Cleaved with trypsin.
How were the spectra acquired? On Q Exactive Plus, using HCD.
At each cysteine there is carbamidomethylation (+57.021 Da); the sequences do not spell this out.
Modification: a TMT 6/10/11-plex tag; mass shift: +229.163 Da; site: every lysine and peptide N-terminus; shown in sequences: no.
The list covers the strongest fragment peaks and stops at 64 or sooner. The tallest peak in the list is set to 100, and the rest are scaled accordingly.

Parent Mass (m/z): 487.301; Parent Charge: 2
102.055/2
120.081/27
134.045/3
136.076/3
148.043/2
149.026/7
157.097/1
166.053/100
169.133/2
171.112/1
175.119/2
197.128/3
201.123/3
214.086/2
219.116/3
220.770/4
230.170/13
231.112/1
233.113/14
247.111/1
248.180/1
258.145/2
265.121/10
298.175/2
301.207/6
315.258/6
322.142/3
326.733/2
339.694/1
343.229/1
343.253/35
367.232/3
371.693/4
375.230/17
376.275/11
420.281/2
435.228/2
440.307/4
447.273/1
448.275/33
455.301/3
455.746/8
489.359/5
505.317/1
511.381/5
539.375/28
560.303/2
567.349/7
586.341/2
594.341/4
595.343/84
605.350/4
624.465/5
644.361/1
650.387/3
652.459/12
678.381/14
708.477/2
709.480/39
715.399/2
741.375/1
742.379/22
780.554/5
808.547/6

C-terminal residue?
Methionine (M).

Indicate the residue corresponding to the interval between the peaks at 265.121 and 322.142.
The interval measures 57.021 and matches glycine (G), residue mass 57.021.

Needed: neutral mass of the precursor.
It comes to 972.587 Da, via (m/z − 1.00728) × 2.

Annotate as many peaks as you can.
166.05 y1, 265.12 y2, 322.14 y3, 435.23 y4, 343.25 b1, 440.31 b2, 539.38 b3, 652.46 b4, 709.48 b5, 808.55 b6, 102.06 y1-CH4SO, 148.04 y1-H2O, 201.12 y2-CH4SO, 247.11 y2-H2O, 258.15 y3-CH4SO, 567.35 y6-CH4SO, 315.26 a1, 511.38 a3, 624.47 a4, 780.55 a6, 455.30 parent-CH4SO++, 157.10 internal GV, 169.13 internal PV-CO, 171.11 internal IG, 197.13 internal PV, 367.23 internal PVIG, 230.17 intact tag

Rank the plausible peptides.
LPVIGVM(+15.99) - 0.99

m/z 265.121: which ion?
The peak at m/z 265.121 belongs to y2, i.e. the last 2 residues (VM), charge 1+.

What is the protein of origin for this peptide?
UTP--glucose-1-phosphate uridylyltransferase (galU, A0A6P1ZF85), residues 153 to 159.

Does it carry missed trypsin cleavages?
Missed cleavages: none.